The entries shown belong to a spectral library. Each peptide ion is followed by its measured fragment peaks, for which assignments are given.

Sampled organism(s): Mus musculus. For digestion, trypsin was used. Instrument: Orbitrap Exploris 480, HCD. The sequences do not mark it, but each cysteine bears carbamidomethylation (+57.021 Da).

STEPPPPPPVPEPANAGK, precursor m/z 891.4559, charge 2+
    1367.727 138 (y14)
    1270.677 447 (y13)
    1173.626 429 (y12)
    1076.572 345 (y11)
    1053.432 52
    989.441 55
    979.519 130 (y10)
    940.347 51
    882.462 51 (y9)
    874.410 67
    873.440 120
    783.398 246 (y8)
    776.405 296
    732.895 479 (y15++)
    714.382 73
    684.370 434 (y14++)
    682.386 59
    658.325 61
    635.842 999 (y13++)
    587.316 547 (y12++)
    557.301 154 (y6)
    538.789 485 (y11++)
    519.275 86
    512.229 74 (b5)
    488.285 65 (int. PPPPV)
    300.118 52 (b3-H2O)
    275.171 57 (y3)
    243.134 69
    227.786 76
    227.103 108 (int. EP)
    215.139 56
    204.134 83 (y2)
    195.113 193 (int. PP)
    175.118 76
    171.076 62 (b2-H2O)
    167.118 72 (int. PP-CO)
    147.113 68 (y1)
    129.102 85 (y1-H2O)
    126.055 204
    110.071 49
Confidence in the match: very strong

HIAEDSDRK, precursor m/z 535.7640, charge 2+
    933.461 323 (y8)
    916.448 25
    915.456 23 (y8-H2O)
    820.379 999 (y7)
    819.393 36
    818.385 18
    805.367 114
    803.356 61 (y7-NH3)
    802.371 59 (y7-H2O)
    787.356 15
    768.314 26 (b7)
    749.339 85 (y6)
    692.284 308
    674.266 32
    621.250 21
    620.299 88 (y5)
    603.259 20
    566.259 17 (b5)
    527.254 15 (p-NH3++)
    526.760 25 (p-H2O++)
    505.271 176 (y4)
    492.204 28
    488.246 17 (y4-NH3)
    471.717 145
    462.710 26 (b8++)
    377.176 51
    322.187 21 (b3)
    304.176 71 (b3-H2O)
    303.213 116 (y2)
    286.186 16 (y2-NH3)
    251.150 478 (b2)
    234.124 26
    223.155 985 (a2)
    206.128 39
    178.134 116
    175.119 42
    166.061 29
    138.066 85
    129.102 33 (y1-H2O)
    110.071 811 (immonium H)
Confidence in the match: very strong

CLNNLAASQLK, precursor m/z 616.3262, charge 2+
    958.530 298 (y9)
    941.503 99 (y9-NH3)
    844.490 143 (y8)
    730.446 157 (y7)
    599.356 85 (y6-H2O)
    598.278 60
    574.292 162
    546.324 237 (y5)
    485.179 72 (b4-NH3)
    475.288 230 (y4)
    389.238 84
    388.165 114 (b3)
    342.177 102 (int. LNN)
    341.226 61
    290.145 66
    283.144 64
    276.155 72
    274.121 187 (b2)
    272.175 78
    260.196 125 (y2)
    246.127 999 (a2)
    242.150 64 (int. QL)
    229.098 159
    228.135 161 (int. LN)
    216.098 77 (int. SQ)
    201.123 79
    200.139 102 (int. LN-CO)
    199.180 74
    183.113 82
    175.119 151
    173.128 139
    161.038 67
    155.118 95
    147.113 169 (y1)
    136.075 192
    133.043 280 (a1)
    130.086 90 (y1-NH3)
    129.102 184 (y1-H2O)
    120.081 88
    110.071 111
Confidence in the match: very strong

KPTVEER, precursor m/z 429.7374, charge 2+
    730.372 449 (y6)
    720.347 135
    713.355 174 (y6-NH3)
    685.362 260
    673.361 896
    633.320 182 (y5)
    616.340 88
    600.272 472
    574.294 585
    572.279 65
    556.281 63
    532.265 74
    529.236 198
    487.283 121
    421.224 55 (p-NH3++)
    420.713 55
    413.215 49
    401.231 87
    400.229 62
    383.204 89
    365.691 115 (y6++)
    356.181 187
    347.174 148
    315.130 49
    304.164 65 (y2)
    285.134 246
    268.108 109
    257.138 127
    212.118 52
    195.088 54
    186.123 126
    175.119 306 (y1)
    166.061 97
    158.093 52 (y1-NH3)
    147.113 209
    141.102 57
    130.086 172
    129.102 999
    120.081 64
    110.071 518
Confidence in the match: very strong

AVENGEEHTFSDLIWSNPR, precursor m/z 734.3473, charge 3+
    1335.670 170 (y11)
    1316.540 133 (b12)
    1234.622 187 (y10)
    1231.668 223
    1153.603 127
    1087.554 178 (y9)
    1040.572 213
    1024.577 156
    1016.460 167
    1007.448 132 (y17-NH3++)
    982.465 188
    927.499 133
    911.496 250
    885.509 140
    856.428 170
    824.466 226
    819.404 126
    772.411 290 (y6)
    757.354 160
    681.362 123
    659.326 999 (y5)
    473.247 405 (y4)
    315.166 176
    272.172 150 (y2)
    255.145 125 (y2-NH3)
    237.135 172
    209.140 175
    202.082 222 (int. SN)
    187.108 120
    175.119 177 (y1)
    171.113 387 (b2)
    159.114 192
    159.093 243 (immonium W)
    157.134 130
    147.113 177
    143.118 986 (a2)
    136.076 249
    129.102 330
    120.081 412 (immonium F)
    110.071 385 (immonium H)
Confidence in the match: very strong